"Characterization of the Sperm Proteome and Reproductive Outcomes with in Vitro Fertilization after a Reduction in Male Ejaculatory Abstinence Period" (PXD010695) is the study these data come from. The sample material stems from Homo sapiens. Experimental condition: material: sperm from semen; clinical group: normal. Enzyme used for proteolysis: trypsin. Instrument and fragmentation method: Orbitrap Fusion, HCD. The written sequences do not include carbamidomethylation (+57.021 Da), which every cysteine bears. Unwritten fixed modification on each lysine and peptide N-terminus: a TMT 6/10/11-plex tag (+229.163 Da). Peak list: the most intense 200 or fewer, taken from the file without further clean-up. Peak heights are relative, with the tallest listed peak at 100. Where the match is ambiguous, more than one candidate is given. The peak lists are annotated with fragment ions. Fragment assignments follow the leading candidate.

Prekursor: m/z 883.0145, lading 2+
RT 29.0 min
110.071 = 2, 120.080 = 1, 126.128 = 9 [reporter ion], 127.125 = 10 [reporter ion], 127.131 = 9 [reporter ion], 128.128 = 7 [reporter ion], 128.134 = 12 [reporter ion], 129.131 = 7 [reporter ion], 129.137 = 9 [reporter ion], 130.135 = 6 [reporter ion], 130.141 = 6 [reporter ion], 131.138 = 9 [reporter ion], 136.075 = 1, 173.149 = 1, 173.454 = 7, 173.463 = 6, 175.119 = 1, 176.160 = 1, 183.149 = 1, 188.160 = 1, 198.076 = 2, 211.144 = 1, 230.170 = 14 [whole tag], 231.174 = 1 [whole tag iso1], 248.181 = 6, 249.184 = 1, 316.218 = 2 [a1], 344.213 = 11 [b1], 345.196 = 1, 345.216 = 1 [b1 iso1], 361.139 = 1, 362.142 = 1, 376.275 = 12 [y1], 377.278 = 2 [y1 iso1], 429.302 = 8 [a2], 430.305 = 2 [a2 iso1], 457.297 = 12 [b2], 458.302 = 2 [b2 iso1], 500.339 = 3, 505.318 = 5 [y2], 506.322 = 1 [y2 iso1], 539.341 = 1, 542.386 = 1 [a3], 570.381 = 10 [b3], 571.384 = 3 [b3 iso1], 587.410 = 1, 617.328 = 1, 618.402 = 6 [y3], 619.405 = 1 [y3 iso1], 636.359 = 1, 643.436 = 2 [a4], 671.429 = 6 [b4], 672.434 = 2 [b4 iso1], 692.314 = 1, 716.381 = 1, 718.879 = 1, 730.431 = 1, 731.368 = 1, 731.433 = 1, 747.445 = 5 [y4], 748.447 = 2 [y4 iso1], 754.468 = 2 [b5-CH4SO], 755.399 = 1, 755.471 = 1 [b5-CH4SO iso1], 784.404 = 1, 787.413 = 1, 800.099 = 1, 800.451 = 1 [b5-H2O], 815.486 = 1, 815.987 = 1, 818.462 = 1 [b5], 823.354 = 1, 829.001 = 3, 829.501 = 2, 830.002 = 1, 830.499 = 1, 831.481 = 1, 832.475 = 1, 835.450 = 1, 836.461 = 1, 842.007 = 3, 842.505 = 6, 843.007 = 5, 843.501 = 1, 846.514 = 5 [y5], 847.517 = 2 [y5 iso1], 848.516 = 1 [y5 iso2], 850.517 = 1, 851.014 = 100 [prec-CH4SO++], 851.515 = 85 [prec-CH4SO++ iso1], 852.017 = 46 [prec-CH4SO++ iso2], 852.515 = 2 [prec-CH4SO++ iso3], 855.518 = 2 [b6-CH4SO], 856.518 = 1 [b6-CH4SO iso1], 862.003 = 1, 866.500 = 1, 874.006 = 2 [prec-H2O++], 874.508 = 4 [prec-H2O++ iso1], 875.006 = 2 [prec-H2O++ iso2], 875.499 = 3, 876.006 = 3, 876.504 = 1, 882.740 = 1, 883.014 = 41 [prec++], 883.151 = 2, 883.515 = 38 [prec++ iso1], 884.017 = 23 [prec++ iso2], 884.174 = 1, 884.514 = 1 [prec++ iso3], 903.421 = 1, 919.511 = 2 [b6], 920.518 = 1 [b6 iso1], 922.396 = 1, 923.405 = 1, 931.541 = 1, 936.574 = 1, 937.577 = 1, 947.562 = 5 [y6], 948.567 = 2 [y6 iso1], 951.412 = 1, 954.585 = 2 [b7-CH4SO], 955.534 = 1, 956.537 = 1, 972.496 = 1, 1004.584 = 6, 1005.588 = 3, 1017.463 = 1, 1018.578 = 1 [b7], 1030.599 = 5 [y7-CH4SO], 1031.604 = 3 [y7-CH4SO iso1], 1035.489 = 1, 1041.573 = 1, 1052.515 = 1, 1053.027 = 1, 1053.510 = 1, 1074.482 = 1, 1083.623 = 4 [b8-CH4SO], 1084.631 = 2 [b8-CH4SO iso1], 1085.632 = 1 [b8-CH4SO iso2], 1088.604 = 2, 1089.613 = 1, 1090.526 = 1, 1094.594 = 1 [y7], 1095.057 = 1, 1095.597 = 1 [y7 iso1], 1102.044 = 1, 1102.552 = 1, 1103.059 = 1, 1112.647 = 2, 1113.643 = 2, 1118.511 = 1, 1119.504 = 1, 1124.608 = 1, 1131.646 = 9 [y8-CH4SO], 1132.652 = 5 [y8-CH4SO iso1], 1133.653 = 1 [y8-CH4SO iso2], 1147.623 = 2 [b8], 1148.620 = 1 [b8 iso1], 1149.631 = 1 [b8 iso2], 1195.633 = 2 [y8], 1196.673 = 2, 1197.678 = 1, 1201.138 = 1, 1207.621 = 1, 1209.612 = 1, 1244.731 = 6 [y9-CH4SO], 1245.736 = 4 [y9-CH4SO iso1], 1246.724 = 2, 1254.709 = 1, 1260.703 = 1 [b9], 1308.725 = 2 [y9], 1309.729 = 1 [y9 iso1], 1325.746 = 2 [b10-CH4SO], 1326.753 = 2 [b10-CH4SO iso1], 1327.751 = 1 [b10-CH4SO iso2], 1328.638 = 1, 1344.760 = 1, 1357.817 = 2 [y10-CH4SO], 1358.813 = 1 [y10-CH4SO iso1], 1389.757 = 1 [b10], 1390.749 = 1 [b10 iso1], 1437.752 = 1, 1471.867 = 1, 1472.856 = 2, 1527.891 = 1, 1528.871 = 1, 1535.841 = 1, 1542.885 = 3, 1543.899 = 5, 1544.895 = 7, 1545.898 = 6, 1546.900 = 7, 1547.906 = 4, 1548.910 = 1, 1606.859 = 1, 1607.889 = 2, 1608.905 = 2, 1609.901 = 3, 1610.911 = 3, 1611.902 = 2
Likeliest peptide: NILTM[Oxidation]TVELEK [confident, 99%]
Calculated mass: 1764.0109 Da
Error: +2.0 ppm
Share of listed intensity explained: 77%
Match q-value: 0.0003
Source protein: Leucine-rich repeat-containing protein 37B (LRRC37B, Q96QE4)
Protein positions: 697-707
Protein's organism: Homo sapiens